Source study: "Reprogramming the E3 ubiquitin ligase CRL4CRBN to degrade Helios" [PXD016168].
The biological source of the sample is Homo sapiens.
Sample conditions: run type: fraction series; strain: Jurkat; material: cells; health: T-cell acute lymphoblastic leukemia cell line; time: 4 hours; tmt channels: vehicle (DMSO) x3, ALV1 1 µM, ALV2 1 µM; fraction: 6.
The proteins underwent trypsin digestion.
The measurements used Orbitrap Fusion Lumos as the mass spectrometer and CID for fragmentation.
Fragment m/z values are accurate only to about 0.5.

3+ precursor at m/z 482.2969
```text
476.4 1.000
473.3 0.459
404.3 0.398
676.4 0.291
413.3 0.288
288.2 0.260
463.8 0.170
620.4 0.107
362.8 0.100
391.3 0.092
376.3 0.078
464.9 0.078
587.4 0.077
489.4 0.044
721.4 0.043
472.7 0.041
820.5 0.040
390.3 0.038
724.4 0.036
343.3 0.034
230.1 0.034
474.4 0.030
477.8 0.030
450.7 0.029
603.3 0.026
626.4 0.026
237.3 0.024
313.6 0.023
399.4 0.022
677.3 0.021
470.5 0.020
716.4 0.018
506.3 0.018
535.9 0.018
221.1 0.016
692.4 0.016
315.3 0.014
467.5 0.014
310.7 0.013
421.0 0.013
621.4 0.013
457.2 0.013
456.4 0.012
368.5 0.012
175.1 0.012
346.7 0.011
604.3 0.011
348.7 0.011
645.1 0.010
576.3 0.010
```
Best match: (+229.16)-ILMHTFPK(+229.16) - confident
Elemental formula: C63[13C]8H115N13[15N]2O14S
Precursor error: +0.8 ppm
Explained intensity: 64%
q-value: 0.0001
Source protein: Nucleolar complex protein 3 homolog (NOC3L, Q8WTT2)
Neutral mass: 1443.869 Da
Matched peaks:
476.4,precursor-H2O³⁺
473.3,y2
404.3,b5-H2O²⁺
413.3,b5²⁺
620.4,y3
362.8,b4²⁺
376.3,y1
587.4,b3
721.4,y4
724.4,b4
343.3,b1
474.4,y2+i
477.8,b6-H2O²⁺
237.3,y2²⁺
621.4,y3+i